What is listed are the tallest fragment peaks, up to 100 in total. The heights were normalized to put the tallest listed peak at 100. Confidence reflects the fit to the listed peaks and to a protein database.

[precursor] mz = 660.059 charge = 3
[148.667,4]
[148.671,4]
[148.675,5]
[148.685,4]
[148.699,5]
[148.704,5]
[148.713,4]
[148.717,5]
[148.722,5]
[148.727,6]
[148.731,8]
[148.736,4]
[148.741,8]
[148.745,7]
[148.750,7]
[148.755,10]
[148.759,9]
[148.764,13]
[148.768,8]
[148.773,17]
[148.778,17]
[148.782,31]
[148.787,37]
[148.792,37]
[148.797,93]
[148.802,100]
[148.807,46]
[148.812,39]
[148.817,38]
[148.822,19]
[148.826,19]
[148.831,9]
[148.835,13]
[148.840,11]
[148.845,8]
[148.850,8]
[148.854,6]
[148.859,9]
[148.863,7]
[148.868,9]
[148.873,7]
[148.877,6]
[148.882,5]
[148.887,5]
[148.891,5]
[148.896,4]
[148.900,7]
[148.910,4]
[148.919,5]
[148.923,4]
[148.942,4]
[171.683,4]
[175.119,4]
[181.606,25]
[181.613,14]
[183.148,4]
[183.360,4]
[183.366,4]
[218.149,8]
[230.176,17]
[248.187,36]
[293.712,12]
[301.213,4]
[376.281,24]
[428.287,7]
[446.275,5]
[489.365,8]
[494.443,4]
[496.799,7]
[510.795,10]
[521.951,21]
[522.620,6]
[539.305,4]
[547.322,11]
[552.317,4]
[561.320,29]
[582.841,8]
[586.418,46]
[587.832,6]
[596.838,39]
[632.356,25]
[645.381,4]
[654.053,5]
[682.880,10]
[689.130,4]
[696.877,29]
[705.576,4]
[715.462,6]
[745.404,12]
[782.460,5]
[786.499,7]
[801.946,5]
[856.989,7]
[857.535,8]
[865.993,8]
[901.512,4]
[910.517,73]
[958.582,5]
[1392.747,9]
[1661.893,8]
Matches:
#1 [+229.1629]-EMK[+229.1629]M[+15.9949]GLVEPLK[+229.1629] | 40%
#2 [+229.1629]-EM[+15.9949]K[+229.1629]MGLVEPLK[+229.1629] | 30%
The site of the modification is ambiguous.
Measured neutral mass: 1977.155 Da
Peak identities, assuming the first:
mz,ion
293.71,y3++
376.28,y1
489.37,y2
582.84,b6++
586.42,y3
632.36,b7++
654.05,parent-H2O+++
696.88,b8++
715.46,y4
745.40,b9++
801.95,b10++
1392.75,b8

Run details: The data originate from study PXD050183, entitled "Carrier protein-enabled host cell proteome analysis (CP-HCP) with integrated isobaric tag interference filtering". The sample is from Escherichia coli. Protein cleavage by trypsin. Fragmentation was carried out by HCD, with Orbitrap Fusion as the instrument.